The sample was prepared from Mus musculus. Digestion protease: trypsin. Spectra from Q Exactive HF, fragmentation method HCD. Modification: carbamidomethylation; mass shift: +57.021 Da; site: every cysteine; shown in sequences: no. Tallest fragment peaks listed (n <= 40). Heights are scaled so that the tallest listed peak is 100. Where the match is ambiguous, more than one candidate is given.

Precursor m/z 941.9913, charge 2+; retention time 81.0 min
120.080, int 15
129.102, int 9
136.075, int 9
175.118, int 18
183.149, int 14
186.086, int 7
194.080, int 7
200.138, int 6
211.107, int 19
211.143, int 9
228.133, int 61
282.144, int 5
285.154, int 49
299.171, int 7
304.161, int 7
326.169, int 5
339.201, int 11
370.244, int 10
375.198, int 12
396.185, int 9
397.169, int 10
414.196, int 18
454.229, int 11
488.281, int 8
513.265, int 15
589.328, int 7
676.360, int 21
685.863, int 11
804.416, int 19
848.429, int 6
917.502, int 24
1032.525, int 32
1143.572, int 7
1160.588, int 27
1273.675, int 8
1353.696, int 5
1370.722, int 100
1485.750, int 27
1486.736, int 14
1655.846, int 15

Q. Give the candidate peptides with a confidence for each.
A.
1) VQGLDPLQDLQSTLAER [99%]

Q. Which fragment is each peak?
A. y12 at 1370.722, b2 at 228.133, b3 at 285.154, y9 at 1032.525, y13 at 1485.750, y10 at 1160.588, y8 at 917.502, y6 at 676.360, y7 at 804.416, b2-NH3 at 211.107, y1 at 175.118, int. QGLD at 414.196, b5 at 513.265, y15 at 1655.846, int. PL-CO at 183.149, y3 at 375.198, int. DPLQ at 454.229, y12++ at 685.863, int. PLQ at 339.201, int. PL at 211.143, y11 at 1273.675, y4 at 488.281, int. QG at 186.086, y5 at 589.328, y2 at 304.161, int. QGL at 299.171, a2 at 200.138, int. LDP at 326.169, y12-NH3 at 1353.696

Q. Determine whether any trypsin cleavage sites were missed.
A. Count: 0.

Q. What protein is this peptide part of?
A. Ankyrin repeat and BTB/POZ domain-containing protein 2 (Abtb2, Q7TQI7), residues 998 to 1014.

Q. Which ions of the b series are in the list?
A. b2, b3 and b5.

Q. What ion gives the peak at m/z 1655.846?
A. The ion y15 accounts for m/z 1655.846: the last 15 residues (GLDPLQDLQSTLAER), charge 1+.